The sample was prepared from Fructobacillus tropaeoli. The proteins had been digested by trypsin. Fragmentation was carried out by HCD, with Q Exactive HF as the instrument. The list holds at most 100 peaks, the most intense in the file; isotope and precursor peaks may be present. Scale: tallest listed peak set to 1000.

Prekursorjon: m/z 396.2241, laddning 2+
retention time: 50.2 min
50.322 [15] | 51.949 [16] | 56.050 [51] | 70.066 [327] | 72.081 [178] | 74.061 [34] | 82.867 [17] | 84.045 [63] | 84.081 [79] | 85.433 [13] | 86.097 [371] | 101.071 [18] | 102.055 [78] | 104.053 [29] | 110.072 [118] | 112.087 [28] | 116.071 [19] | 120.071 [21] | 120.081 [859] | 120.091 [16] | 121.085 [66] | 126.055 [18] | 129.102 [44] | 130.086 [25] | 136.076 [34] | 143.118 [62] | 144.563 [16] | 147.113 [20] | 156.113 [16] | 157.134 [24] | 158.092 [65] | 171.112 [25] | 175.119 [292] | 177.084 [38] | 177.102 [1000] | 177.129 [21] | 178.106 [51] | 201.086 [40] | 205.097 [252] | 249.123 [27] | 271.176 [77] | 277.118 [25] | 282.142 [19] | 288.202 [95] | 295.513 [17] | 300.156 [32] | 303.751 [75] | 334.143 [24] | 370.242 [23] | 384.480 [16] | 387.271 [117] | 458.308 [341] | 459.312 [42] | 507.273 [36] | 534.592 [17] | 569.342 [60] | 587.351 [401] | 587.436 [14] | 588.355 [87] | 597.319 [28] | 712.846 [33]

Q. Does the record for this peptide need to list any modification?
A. No.

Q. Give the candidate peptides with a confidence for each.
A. GFEAVLR
ID confidence: confident
Other possibilities: n/a

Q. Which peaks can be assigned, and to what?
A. 177.10 [a2] | 120.08 [imm. F] | 587.35 [y5] | 86.10 [imm. L/I] | 458.31 [y4] | 175.12 [y1] | 205.10 [b2] | 72.08 [imm. V] | 387.27 [y3] | 288.20 [y2] | 588.36 [y5 13C] | 102.06 [imm. E] | 271.18 [y2-NH3] | 121.09 [imm. F 13C] | 158.09 [y1-NH3] | 84.05 [imm. E-H2O] | 143.12 [int(AV-CO)] | 569.34 [y5-H2O] | 178.11 [a2 13C] | 459.31 [y4 13C] | 201.09 [int(EA)] | 300.16 [int(EAV)] | 112.09 [imm. R-NH3] | 249.12 [int(FE-CO)] | 277.12 [int(FE)] | 171.11 [int(AV)] | 334.14 [b3] | 370.24 [y3-NH3]

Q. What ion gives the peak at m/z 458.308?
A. At m/z 458.308: y4, corresponding to the last 4 residues (AVLR), charge 1+.